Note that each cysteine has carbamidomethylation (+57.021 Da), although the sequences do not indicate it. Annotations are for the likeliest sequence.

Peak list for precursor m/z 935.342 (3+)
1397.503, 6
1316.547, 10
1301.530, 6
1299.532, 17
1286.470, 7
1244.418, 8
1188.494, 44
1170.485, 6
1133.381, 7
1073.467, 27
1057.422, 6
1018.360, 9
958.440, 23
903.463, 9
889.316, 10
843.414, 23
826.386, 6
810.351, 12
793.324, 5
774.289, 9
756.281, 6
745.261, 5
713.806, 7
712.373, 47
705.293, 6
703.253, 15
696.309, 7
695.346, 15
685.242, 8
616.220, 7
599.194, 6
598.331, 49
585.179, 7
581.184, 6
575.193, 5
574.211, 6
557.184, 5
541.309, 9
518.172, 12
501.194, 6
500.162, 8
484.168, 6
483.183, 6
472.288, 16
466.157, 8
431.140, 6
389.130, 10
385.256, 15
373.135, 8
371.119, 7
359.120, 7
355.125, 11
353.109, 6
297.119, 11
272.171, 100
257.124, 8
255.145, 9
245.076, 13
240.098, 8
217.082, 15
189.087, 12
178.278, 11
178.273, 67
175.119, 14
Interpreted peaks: 175.119 y1 +R; 272.171 y2 +P; 385.256 y3 +L; 472.288 y4 +S; 696.309 y6 +GS(ph); 810.351 y7 +N; 1286.470 y11; 217.082 b2 +SE; 389.130 b4 +GD; 518.172 b5 +E; 575.193 b6 +G; 703.253 b7 +Q; 774.289 b8 +A; 889.316 b9 +D; 1018.360 b10 +E; 1133.381 b11 +D; 255.145 y2-NH3; 541.309 y5-H3PO4; 598.331 y6-H3PO4; 712.373 y7-H3PO4; 793.324 y7-NH3; 843.414 y8-H3PO4; 958.440 y9-H3PO4; 1073.467 y10-H3PO4; 1188.494 y11-H3PO4; 1316.547 y12-H3PO4; 1397.503 y12-NH3; 371.119 b4-H2O; 500.162 b5-H2O; 557.184 b6-H2O; 685.242 b7-H2O; 756.281 b8-H2O; 1244.418 b12-H2O; 189.087 a2; 245.076 internal DE; 257.124 internal QQ; 355.125 internal DEQ-H2O; 359.120 internal QDD; 373.135 internal DEQ; 431.140 internal EGDE; 501.194 internal DEQQ
Possible identities:
* SEGDEGQADEDEQQDDDMNGS(ph)SLPR - 0.98
Modifications: phosphorylation on S21; Calculated mass: 2803.0036 Da; Bonds covered: 16 of 24; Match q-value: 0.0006; Organism: Saccharomyces cerevisiae; Observed mass: 2803.004 Da; Order taken from the database: S1-E2, G3-D4, E12-Q14, D15-M18, G20-S21

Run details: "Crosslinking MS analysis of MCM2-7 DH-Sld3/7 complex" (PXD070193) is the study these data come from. Sample: Saccharomyces cerevisiae. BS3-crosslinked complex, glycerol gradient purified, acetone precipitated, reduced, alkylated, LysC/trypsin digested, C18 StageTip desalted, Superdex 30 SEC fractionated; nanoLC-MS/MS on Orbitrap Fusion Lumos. Conditions of this sample: run type: fraction series; material: purified MCM2-7 double hexamer-Sld3/Sld7 protein complex; treatment: BS3 crosslinking; dose: 5 mM BS3; extract: tryptic peptides, size exclusion enriched crosslinked peptides; fraction: SEC fraction 9. Protease for the digest: trypsin. Recorded on Orbitrap Fusion Lumos.